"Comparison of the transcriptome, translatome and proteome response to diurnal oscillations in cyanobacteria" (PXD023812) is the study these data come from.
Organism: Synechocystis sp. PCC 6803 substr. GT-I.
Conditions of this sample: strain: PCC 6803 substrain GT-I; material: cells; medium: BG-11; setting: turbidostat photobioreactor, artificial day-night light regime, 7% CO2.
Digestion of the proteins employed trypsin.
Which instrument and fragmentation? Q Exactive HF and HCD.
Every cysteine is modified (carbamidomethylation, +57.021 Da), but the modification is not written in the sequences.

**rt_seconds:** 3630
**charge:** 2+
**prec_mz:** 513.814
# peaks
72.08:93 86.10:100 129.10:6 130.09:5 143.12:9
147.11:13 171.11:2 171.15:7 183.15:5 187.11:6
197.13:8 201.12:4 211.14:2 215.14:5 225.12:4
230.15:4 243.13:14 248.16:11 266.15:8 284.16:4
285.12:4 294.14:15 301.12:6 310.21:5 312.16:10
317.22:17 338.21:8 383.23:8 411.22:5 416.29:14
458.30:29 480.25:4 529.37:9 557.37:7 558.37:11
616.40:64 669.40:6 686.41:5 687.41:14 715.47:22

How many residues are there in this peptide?
The peptide has 10 residues.

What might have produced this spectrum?
[Gln->pyro-Glu]-QTVVSLVGLK
Confidence: almost certain

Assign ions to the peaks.
147.11 is y1 | 317.22 is y3 | 416.29 is y4 | 529.37 is y5 | 616.40 is y6 | 715.47 is y7 | 458.30 is y9++ | 312.16 is b3 | 411.22 is b4 | 129.10 is y1-H2O | 130.09 is y1-NH3 | 294.14 is b3-H2O | 480.25 is b5-H2O | 284.16 is a3 | 383.23 is a4 | 143.12 is internal GL-CO | 171.11 is internal GL | 187.11 is internal VS | 201.12 is internal TV | 72.08 is imm. V | 86.10 is imm. L/I

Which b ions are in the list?
b3 and b4.

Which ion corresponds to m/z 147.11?
Identity of m/z 147.11: y1 - the last residue (K), charge 1+.